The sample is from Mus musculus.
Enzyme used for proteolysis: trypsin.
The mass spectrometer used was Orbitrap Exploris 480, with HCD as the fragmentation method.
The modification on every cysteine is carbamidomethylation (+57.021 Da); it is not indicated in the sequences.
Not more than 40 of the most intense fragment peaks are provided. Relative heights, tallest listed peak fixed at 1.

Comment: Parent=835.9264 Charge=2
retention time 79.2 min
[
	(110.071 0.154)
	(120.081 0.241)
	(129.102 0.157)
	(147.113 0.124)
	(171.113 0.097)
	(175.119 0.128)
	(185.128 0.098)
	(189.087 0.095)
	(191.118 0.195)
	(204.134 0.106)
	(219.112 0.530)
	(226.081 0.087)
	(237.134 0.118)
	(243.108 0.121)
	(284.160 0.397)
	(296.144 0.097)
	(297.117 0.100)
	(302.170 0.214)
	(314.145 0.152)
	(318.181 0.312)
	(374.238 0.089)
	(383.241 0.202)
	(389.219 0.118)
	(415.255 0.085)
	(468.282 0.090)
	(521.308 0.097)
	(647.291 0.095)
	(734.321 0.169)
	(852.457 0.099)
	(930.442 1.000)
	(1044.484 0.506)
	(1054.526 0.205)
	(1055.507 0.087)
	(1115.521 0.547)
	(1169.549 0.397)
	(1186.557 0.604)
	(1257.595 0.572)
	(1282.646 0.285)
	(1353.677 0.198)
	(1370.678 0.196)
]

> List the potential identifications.
FAVALDSDQNNIHVK
How sure: confident, 99%

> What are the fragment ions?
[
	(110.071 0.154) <immonium H>
	(120.081 0.241) <immonium F>
	(129.102 0.157) <y(1)-H2O>
	(147.113 0.124) <y(1)>
	(171.113 0.097) <unassigned>
	(175.119 0.128) <unassigned>
	(185.128 0.098) <unassigned>
	(189.087 0.095) <unassigned>
	(191.118 0.195) <a(2)>
	(204.134 0.106) <unassigned>
	(219.112 0.530) <b(2)>
	(226.081 0.087) <unassigned>
	(237.134 0.118) <unassigned>
	(243.108 0.121) <unassigned>
	(284.160 0.397) <unassigned>
	(296.144 0.097) <unassigned>
	(297.117 0.100) <unassigned>
	(302.170 0.214) <unassigned>
	(314.145 0.152) <unassigned>
	(318.181 0.312) <b(3)>
	(374.238 0.089) <unassigned>
	(383.241 0.202) <y(3)>
	(389.219 0.118) <b(4)>
	(415.255 0.085) <unassigned>
	(468.282 0.090) <unassigned>
	(521.308 0.097) <unassigned>
	(647.291 0.095) <unassigned>
	(734.321 0.169) <unassigned>
	(852.457 0.099) <y(7)>
	(930.442 1.000) <unassigned>
	(1044.484 0.506) <unassigned>
	(1054.526 0.205) <y(9)>
	(1055.507 0.087) <unassigned>
	(1115.521 0.547) <unassigned>
	(1169.549 0.397) <y(10)>
	(1186.557 0.604) <unassigned>
	(1257.595 0.572) <unassigned>
	(1282.646 0.285) <y(11)>
	(1353.677 0.198) <y(12)>
	(1370.678 0.196) <unassigned>
]

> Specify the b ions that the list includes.
b2, b3 and b4.

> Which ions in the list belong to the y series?
y1, y3, y7, y9, y10, y11 and y12.

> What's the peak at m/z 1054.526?
The ion y(9) gives the peak at m/z 1054.526; it corresponds to the last 9 residues (SDQNNIHVK), charge 1+.

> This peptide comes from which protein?
Transcription elongation factor SPT5 (Supt5h, O55201), residues 581 to 595.